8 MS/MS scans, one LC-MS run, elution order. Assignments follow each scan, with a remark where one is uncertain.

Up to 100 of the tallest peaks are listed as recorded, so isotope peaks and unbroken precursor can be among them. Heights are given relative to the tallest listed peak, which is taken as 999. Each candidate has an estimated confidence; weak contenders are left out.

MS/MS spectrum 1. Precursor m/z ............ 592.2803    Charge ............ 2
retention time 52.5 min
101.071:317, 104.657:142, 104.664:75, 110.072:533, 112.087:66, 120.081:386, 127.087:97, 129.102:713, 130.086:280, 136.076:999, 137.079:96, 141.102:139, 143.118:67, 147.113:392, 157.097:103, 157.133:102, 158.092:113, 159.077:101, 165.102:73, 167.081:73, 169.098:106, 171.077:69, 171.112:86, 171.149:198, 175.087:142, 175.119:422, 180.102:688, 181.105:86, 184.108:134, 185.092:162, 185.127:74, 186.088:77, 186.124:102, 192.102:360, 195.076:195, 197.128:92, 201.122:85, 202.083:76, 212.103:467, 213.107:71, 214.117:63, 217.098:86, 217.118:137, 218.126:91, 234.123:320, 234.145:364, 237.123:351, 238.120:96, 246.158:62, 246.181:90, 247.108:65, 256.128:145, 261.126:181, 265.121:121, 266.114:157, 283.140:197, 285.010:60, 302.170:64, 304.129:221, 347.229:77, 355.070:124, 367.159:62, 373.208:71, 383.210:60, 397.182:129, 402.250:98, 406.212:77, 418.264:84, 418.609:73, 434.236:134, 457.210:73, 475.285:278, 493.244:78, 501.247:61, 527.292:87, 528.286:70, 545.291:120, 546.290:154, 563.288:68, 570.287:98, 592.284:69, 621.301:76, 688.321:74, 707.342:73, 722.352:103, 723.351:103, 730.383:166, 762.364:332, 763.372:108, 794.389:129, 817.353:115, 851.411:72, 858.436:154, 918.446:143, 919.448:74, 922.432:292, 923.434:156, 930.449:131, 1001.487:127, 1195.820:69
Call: IM(ox)AETGASC(cam)VK picked at isotope +1, probability 90%
Modified residues: oxidation on M2 and carbamidomethylation on C9; Elemental formula: C47H83N13O18S2; Monoisotopic mass: 1181.5420 Da; Bonds covered: 7 of 10; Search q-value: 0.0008; Source protein: 3-methyl-2-oxobutanoate hydroxymethyltransferase (panB, Q7WER7); Precursor neutral mass: 1182.546 Da (M+1 peak)
Matched peaks:
147.113 y1
246.181 y2
406.212 y3
493.244 y4
621.301 y6
722.352 y7
922.432 y9
261.126 b2
129.102 y1-H2O
130.086 y1-NH3
197.128 b2-CH4SO
723.351 y7 isotope
923.434 y9 isotope

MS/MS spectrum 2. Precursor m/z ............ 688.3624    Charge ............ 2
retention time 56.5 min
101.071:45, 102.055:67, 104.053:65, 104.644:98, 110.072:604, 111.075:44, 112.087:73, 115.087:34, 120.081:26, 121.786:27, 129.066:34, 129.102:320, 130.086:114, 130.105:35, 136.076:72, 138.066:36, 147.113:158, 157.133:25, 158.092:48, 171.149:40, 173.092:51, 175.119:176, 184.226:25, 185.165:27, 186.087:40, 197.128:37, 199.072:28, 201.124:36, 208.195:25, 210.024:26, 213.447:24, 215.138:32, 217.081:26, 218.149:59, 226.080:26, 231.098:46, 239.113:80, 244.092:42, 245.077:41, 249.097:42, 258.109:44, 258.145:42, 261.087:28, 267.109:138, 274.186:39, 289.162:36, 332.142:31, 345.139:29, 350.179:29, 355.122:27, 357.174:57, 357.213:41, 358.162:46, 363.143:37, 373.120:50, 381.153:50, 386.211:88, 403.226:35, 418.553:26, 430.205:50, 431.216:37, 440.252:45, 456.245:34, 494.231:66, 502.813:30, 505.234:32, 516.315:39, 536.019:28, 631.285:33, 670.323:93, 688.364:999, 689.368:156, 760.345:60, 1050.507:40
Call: HENLHEVINAAK picked at isotope +1, probability 99%
Modified residues: none; Elemental formula: C59H95N19O19; Monoisotopic mass: 1373.7052 Da; Bonds covered: 9 of 11; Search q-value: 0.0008; Source protein: Virulence factors putative positive transcription regulator BvgA (bvgA, P0A4H3); Precursor neutral mass: 1374.710 Da (M+1 peak)
Matched peaks:
147.113 y1
218.149 y2
403.226 y4
516.315 y5
267.109 b2
381.153 b3
494.231 b4
631.285 b5
760.345 b6
430.205 b7^2
129.102 y1-H2O
130.086 y1-NH3
201.124 y2-NH3
386.211 y4-NH3
249.097 b2-H2O
363.143 b3-H2O
239.113 a2
357.174 ENL internal
456.245 EVIN internal
102.055 imm(E)
110.072 imm(H)
111.075 imm(H) isotope
130.105 y1-H2O isotope

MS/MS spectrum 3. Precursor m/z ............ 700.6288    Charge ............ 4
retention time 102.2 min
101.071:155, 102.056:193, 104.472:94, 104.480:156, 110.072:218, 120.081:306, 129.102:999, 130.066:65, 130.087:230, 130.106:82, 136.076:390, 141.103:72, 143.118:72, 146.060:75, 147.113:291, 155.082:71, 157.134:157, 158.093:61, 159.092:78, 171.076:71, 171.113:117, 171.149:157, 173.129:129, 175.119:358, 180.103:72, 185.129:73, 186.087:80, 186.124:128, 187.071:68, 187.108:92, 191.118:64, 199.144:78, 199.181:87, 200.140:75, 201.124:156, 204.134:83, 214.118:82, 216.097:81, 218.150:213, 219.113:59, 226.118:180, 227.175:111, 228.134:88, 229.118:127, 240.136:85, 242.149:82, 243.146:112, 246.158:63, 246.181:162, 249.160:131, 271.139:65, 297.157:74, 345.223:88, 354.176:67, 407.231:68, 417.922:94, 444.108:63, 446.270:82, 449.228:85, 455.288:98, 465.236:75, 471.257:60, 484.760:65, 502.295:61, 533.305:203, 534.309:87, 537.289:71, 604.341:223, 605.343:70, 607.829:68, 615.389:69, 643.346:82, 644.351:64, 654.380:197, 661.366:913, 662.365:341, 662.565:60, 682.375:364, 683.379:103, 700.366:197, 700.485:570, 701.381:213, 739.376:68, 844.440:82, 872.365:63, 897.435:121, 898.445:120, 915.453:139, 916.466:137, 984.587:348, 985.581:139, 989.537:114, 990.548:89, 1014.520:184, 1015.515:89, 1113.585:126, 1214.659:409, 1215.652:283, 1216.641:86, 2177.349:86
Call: KLGEQSGQSVVVENKPGAAGSIGASTVAR picked at isotope +2, probability 90%
Modified residues: none; Elemental formula: C117H201N37O42; Monoisotopic mass: 2796.4730 Da; Bonds covered: 13 of 28; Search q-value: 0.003; Source protein: Tripartite tricarboxylate transporter family receptor (L490_4495, A0ABR4RLD1); Precursor neutral mass: 2798.486 Da (M+2 peak)
Matched peaks:
175.119 y1
246.158 y2
345.223 y3
446.270 y4
533.305 y5
604.341 y6
661.366 y7
989.537 y11
1214.659 y14
607.829 y14^2
643.346 b6
915.453 b9
1014.520 b10
1113.585 b11
158.093 y1-NH3
844.440 y9-NH3
141.103 b3-H2O^2
897.435 b9-H2O
449.228 b9-H2O^2
216.097 AGS internal
226.118 PGA internal
242.149 IGA internal
297.157 PGAA internal
354.176 PGAAG internal
471.257 VENK internal
101.071 imm(Q)
102.056 imm(E)
534.309 y5 isotope
605.343 y6 isotope
644.351 b6 isotope
662.365 y7 isotope
898.445 b9-H2O isotope
990.548 y11 isotope
1015.515 b10 isotope
1215.652 y14 isotope

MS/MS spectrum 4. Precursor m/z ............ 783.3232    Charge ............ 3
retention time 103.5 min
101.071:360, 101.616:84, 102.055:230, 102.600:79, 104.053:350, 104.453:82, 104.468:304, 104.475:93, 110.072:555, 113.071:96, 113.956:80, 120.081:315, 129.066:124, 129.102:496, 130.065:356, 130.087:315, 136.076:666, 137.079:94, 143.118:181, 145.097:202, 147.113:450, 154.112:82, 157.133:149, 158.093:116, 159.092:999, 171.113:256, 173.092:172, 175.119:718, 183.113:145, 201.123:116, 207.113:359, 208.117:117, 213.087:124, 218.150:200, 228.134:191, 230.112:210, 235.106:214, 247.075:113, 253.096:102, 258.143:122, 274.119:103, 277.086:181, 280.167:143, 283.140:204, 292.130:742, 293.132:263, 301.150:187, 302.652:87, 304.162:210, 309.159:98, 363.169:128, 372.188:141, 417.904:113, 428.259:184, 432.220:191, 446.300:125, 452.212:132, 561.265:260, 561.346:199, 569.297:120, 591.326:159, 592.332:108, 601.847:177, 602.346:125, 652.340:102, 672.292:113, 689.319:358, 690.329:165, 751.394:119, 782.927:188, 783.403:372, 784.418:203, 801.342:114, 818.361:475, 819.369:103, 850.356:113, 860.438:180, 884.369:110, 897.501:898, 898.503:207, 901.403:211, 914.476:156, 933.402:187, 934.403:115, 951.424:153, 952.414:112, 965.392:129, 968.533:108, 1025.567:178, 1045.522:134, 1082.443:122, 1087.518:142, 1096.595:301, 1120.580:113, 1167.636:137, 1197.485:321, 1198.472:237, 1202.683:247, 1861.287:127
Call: LGETHD(-h2o)GSATMDWM(ox)EQEQER, probability 55% / LGE(-h2o)THDGSATMDWM(ox)EQEQER, probability 10% / LGET(-h2o)HDGSATMDWM(ox)EQEQER, probability 5% / LGETHDGS(-h2o)ATMDWM(ox)EQEQER, probability 5%
The doubt is over which residue is modified.
Precursor neutral mass: 2346.948 Da
Matched peaks for the first candidate:
175.119 y1
304.162 y2
432.220 y3
561.265 y4
689.319 y5
818.361 y6
965.392 y7
171.113 b2
850.356 b9
951.424 b10
1082.443 b11
1197.485 b12
158.093 y1-NH3
672.292 y5-NH3
801.342 y6-NH3
901.403 y7-CH4SO
933.402 b10-H2O
143.118 a2
101.071 imm(Q)
102.055 imm(E)
104.053 imm(M)
110.072 imm(H)
159.092 imm(W)
819.369 y6 isotope
934.403 b10-H2O isotope

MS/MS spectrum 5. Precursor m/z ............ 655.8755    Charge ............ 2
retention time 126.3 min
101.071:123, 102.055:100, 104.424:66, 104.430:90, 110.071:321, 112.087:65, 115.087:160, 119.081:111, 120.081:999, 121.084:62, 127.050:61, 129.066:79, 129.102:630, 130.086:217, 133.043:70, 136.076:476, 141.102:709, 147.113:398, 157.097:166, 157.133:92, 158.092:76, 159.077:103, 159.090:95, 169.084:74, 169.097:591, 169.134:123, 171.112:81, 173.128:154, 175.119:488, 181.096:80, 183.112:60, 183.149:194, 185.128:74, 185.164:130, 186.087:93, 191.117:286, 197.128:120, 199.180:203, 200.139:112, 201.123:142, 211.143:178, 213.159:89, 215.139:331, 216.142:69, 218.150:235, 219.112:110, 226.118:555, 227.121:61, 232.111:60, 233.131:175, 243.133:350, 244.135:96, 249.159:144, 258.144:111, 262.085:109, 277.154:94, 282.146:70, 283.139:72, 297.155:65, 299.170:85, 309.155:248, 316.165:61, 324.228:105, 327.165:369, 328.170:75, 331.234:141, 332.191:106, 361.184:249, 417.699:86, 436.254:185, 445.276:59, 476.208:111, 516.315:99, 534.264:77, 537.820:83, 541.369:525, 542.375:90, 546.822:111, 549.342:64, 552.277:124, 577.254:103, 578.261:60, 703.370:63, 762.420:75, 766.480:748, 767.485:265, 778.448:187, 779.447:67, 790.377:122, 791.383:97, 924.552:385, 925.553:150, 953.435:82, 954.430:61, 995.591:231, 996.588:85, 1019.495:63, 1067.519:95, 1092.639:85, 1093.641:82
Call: FAPAGTPQPIIAK, probability 99%
Modified residues: none; Elemental formula: C62H99N15O16; Monoisotopic mass: 1309.7394 Da; Mass error: -2.3 ppm; Bonds covered: 8 of 12; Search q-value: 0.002; Source protein: Tripartite tricarboxylate transporter family receptor (L490_0923, A0ABR4RGP8); Precursor neutral mass: 1309.736 Da
Matched peaks:
147.113 y1
218.150 y2
331.234 y3
541.369 y5
766.480 y7
924.552 y9
995.591 y10
1092.639 y11
546.822 y11^2
219.112 b2
316.165 b3
129.102 y1-H2O
130.086 y1-NH3
200.139 y2-H2O
201.123 y2-NH3
537.820 y11-H2O^2
191.117 a2
226.118 PAG internal
297.155 APAG internal
309.155 TPQ-H2O internal
324.228 PII internal
327.165 TPQ internal
436.254 PQPI internal
549.342 PQPII internal
552.277 PAGTPQ internal
101.071 imm(Q)
120.081 imm(F)
121.084 imm(F) isotope
227.121 PAG internal isotope
328.170 TPQ internal isotope
542.375 y5 isotope
767.485 y7 isotope
925.553 y9 isotope
996.588 y10 isotope
1093.641 y11 isotope

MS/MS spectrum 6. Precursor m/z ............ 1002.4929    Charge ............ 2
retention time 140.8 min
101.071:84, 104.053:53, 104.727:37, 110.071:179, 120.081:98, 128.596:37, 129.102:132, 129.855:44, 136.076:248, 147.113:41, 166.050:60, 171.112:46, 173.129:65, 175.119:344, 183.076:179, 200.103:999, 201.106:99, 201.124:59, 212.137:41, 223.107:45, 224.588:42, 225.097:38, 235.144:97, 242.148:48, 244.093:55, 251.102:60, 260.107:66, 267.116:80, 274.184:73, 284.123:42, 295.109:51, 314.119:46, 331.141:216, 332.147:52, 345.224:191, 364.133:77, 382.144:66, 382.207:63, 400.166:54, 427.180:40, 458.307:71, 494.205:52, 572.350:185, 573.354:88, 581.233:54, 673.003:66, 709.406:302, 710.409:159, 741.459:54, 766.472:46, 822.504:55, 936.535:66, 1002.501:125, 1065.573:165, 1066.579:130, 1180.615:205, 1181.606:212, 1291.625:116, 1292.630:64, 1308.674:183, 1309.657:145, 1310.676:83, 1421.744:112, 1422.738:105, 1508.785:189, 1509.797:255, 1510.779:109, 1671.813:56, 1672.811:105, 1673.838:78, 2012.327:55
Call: AQMYSLQDENIHNIAVR picked at isotope +2, probability 99%
Modified residues: none; Elemental formula: C85H136N26O28S; Monoisotopic mass: 2000.9738 Da; Bonds covered: 15 of 16; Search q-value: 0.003; Source protein: Threonine synthase (thrC, A0ABR4RD87); Precursor neutral mass: 2002.971 Da (M+2 peak)
Matched peaks:
175.119 y1
274.184 y2
345.224 y3
458.307 y4
572.350 y5
709.406 y6
822.504 y7
936.535 y8
1065.573 y9
1180.615 y10
1308.674 y11
1421.744 y12
1508.785 y13
1671.813 y14
200.103 b2
331.141 b3
494.205 b4
581.233 b5
1291.625 y11-NH3
183.076 b2-NH3
314.119 b3-NH3
171.112 AV internal
173.129 SL-CO internal
201.124 SL internal
223.107 YS-CO internal
242.148 LQ internal
244.093 QD internal
251.102 YS internal
260.107 QM internal
267.116 MY-CO internal
295.109 MY internal
364.133 MYS-H2O internal
382.144 MYS internal
101.071 imm(Q)
104.053 imm(M)
110.071 imm(H)
136.076 imm(Y)
201.106 b2 isotope
332.147 b3 isotope
573.354 y5 isotope
710.409 y6 isotope
1066.579 y9 isotope
1292.630 y11-NH3 isotope
1422.738 y12 isotope
1509.797 y13 isotope
1672.811 y14 isotope

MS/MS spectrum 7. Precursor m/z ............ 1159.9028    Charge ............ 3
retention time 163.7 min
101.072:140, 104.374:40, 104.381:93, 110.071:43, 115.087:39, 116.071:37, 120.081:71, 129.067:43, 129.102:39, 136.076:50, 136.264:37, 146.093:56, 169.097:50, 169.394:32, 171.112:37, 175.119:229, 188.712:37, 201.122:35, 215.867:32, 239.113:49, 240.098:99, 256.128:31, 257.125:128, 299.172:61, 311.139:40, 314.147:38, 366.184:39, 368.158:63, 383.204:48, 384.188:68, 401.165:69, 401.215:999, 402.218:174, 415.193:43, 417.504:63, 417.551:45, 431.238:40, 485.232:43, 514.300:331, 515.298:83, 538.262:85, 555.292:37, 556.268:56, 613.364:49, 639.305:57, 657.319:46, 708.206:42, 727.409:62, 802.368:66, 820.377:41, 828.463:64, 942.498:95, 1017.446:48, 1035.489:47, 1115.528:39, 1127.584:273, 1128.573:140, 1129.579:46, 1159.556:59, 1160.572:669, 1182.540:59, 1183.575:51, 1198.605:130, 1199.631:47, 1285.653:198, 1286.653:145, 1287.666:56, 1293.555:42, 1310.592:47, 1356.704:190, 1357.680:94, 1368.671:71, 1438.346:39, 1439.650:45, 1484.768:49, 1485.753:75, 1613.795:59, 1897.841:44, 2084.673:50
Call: APASGTATYSQFQQQGLQQQASAGQNTNVLPER picked at isotope +1, probability 75% / APASGTATYSQFQQQGLQQQ(deam)ASAGQNTNVLPER, probability 10% / APASGTATYSQFQQQGLQQ(deam)QASAGQNTNVLPER, probability 10%
The 1 Da shift has two readings: isotope or deamidation.
Source protein: NlpB/DapX lipoprotein domain protein (L490_1485, A0ABR4RCK1); Precursor neutral mass: 3476.687 Da (M+1 peak)
Matched peaks for the first candidate:
175.119 y1
401.215 y3
514.300 y4
613.364 y5
727.409 y6
828.463 y7
942.498 y8
1127.584 y10
1198.605 y11
1285.653 y12
1356.704 y13
1484.768 y14
169.097 b2
384.188 b5
485.232 b6
556.268 b7
657.319 b8
820.377 b9
1035.489 b11
1182.540 b12
1310.592 b13
383.204 y3-H2O
555.292 y10-H2O^2
366.184 b5-H2O
538.262 b7-H2O
639.305 b8-H2O
802.368 b9-H2O
1017.446 b11-H2O
1293.555 b13-NH3
129.067 AG internal
171.112 GL internal
256.128 PAS internal
257.125 QQ internal
299.172 QGL internal
314.147 QQG internal
415.193 QQAS internal
101.072 imm(Q)
120.081 imm(F)
136.076 imm(Y)
402.218 y3 isotope
515.298 y4 isotope
1286.653 y12 isotope
1287.666 y12 2nd isotope

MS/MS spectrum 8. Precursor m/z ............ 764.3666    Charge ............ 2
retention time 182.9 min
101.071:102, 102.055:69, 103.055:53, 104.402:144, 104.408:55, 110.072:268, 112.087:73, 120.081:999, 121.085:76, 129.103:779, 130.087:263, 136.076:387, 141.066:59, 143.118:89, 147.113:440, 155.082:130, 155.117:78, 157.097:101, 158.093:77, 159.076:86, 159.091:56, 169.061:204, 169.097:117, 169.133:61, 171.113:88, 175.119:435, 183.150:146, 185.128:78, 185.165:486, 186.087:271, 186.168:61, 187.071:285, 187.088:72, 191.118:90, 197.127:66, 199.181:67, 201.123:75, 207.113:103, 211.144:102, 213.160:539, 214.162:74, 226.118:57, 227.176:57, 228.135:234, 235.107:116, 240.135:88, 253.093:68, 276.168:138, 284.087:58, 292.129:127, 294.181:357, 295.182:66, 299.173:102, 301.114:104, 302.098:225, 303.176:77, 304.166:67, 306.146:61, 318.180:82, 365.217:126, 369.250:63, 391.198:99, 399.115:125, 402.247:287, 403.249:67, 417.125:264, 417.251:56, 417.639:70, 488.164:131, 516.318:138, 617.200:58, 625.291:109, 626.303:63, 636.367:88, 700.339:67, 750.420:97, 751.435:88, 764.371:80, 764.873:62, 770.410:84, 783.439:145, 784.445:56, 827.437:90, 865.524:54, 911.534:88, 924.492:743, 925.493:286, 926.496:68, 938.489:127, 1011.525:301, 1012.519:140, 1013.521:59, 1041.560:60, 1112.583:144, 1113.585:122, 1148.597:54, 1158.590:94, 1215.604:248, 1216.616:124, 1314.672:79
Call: (fo)-SADDAEKFSALAFK, probability 90%
Modified residues: formylation on the N-terminus; Elemental formula: C68H102N16O24; Monoisotopic mass: 1526.7253 Da; Mass error: -4.3 ppm; Bonds covered: 10 of 13; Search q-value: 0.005; Source protein: Elongation factor G 1 (fusA1, Q7WRC7); Precursor neutral mass: 1526.719 Da
Matched peaks:
147.113 y1
294.181 y2
365.217 y3
636.367 y6
783.439 y7
911.534 y8
187.071 b2
302.098 b3
417.125 b4
488.164 b5
617.200 b6
129.103 y1-H2O
130.087 y1-NH3
276.168 y2-H2O
169.061 b2-H2O
284.087 b3-H2O
399.115 b4-H2O
159.076 a2
764.371 p^2
306.146 FSA internal
102.055 imm(E)
120.081 imm(F)
121.085 imm(F) isotope
295.182 y2 isotope
764.873 p^2 isotope
784.445 y7 isotope

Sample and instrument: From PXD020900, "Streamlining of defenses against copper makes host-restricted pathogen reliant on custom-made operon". The biological source of the sample is Bordetella bronchiseptica. Sample conditions: material: cells; medium: Stainer-Scholte medium. Protein cleavage by trypsin. Data were collected on Q Exactive.